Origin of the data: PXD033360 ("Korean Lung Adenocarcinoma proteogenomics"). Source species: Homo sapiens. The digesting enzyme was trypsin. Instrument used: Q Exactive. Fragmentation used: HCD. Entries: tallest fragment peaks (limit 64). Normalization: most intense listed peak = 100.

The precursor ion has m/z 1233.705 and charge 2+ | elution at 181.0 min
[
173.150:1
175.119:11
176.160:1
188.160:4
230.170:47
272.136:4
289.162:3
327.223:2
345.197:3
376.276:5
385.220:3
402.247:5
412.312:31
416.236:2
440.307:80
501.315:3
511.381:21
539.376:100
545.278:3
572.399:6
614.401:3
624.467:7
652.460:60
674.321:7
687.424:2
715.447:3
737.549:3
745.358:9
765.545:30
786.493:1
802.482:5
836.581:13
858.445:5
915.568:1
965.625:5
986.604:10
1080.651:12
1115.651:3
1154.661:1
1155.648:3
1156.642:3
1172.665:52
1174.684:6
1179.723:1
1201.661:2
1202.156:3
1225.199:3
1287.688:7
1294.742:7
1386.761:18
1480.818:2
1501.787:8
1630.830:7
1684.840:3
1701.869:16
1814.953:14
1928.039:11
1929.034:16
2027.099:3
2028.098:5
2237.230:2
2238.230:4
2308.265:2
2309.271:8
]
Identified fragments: 175.119 [y1] | 289.162 [y2] | 402.247 [y3] | 501.315 [y4] | 614.401 [y5] | 715.447 [y6] | 802.482 [y7] | 915.568 [y8] | 986.604 [y9] | 1115.651 [y10] | 1172.665 [y11] | 1287.688 [y12] | 1386.761 [y13] | 1501.787 [y14] | 1630.830 [y15] | 1701.869 [y16] | 1814.953 [y17] | 1928.039 [y18] | 2027.099 [y19] | 327.223 [b1] | 440.307 [b2] | 539.376 [b3] | 652.460 [b4] | 765.545 [b5] | 836.581 [b6] | 965.625 [b7] | 1080.651 [b8] | 1179.723 [b9] | 1294.742 [b10] | 1480.818 [b12] | 272.136 [y2-NH3] | 385.220 [y3-NH3] | 1154.661 [y11-H2O] | 1155.648 [y11-NH3] | 1684.840 [y16-NH3] | 412.312 [a2] | 511.381 [a3] | 624.467 [a4] | 737.549 [a5] | 1225.199 [prec-NH3++] | 230.170 [intact tag] | 1156.642 [y11-NH3 13C] | 1929.034 [y18 13C] | 2028.098 [y19 13C]
Peptide call: [TMT6plex]-PLVIIAEDVDGEALSTLVLNR
Certainty: 0.99
Alternative assignments: none found
Mods: a TMT 6/10/11-plex tag on the N-terminus | Chemical formula: C107[13C]4H189N26[15N]O35 | Calculated monoisotopic mass: 2465.3944 Da | Share of listed intensity explained: 89% | Backbone bonds with an ion: 20 of 20 | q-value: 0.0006 | Source protein: 60 kDa heat shock protein, mitochondrial (HSPD1, P10809) | Organism: Homo sapiens | Neutral mass: 2465.395 Da